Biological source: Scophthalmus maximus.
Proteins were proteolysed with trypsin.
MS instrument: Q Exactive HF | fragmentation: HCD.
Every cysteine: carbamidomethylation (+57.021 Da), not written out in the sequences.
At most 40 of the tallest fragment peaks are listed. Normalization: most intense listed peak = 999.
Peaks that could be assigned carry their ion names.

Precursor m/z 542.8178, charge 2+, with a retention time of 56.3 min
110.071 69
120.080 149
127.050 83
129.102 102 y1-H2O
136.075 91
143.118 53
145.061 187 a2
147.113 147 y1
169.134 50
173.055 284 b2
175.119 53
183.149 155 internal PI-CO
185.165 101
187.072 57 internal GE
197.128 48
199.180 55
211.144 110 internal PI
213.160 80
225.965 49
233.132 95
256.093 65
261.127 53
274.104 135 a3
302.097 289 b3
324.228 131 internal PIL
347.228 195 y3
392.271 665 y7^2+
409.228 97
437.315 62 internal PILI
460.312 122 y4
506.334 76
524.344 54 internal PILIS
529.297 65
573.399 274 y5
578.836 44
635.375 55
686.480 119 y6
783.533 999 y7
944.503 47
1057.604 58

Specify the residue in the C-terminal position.
K, that is, lysine.

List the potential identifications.
N(+0.98)GEPILISLK, 98%

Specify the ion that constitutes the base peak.
Peak m/z 783.533 -> y7: the last 7 residues (PILISLK), charge 1+.

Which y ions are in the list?
y1, y3, y4, y5, y6 and y7.

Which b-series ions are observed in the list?
b2 and b3.